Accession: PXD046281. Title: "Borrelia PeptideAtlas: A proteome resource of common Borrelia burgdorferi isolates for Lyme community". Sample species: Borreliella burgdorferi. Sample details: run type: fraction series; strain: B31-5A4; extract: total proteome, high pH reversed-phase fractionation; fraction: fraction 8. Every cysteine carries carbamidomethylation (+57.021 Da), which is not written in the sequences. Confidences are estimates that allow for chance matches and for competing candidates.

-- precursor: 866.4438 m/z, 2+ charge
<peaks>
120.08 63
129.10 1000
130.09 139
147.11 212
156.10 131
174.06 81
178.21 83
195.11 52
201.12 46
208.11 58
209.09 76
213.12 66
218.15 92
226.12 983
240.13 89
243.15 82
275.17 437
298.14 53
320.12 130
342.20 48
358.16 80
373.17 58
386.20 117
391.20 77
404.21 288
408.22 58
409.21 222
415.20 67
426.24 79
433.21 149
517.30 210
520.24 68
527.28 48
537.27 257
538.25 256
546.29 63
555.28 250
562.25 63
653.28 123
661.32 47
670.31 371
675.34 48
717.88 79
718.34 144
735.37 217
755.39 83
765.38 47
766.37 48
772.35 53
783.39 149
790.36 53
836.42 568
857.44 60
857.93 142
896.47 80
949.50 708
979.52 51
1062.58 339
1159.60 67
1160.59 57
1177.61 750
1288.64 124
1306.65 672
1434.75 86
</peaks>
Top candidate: no confident match
Observed mass: 1730.873 Da